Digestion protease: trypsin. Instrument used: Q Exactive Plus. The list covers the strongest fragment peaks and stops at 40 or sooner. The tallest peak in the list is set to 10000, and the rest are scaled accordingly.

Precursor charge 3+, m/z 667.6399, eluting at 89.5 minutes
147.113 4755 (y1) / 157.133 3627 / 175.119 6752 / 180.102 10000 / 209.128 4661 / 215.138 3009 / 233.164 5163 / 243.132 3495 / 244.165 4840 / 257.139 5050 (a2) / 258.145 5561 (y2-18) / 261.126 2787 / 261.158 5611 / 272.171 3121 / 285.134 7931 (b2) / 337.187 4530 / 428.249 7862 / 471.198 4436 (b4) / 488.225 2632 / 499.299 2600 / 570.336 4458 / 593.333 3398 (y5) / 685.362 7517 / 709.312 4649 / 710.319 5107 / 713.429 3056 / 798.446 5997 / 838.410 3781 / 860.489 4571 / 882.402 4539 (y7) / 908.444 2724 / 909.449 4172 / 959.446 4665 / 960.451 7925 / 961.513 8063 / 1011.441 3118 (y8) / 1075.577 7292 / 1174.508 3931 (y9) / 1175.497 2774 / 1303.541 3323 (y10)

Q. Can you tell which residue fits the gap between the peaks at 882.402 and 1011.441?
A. The separation is 129.039, consistent with glutamine (Q) with deamidation at residue mass 129.043.

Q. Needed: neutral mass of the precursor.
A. The m/z less the proton mass (1.00728), all multiplied by 3, is 1999.898 Da.

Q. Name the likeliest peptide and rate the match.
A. HFADKVEYQ(deam)C(cam)EGFLEK
Match confidence: confident, 99%
Alternative assignments: n/a

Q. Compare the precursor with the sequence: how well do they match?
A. That is an error of -0.4 ppm, since the calculated m/z is 667.6401.

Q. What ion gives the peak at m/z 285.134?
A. The annotation at m/z 285.134 is b2, which stands for the first 2 residues (HF), charge 1+.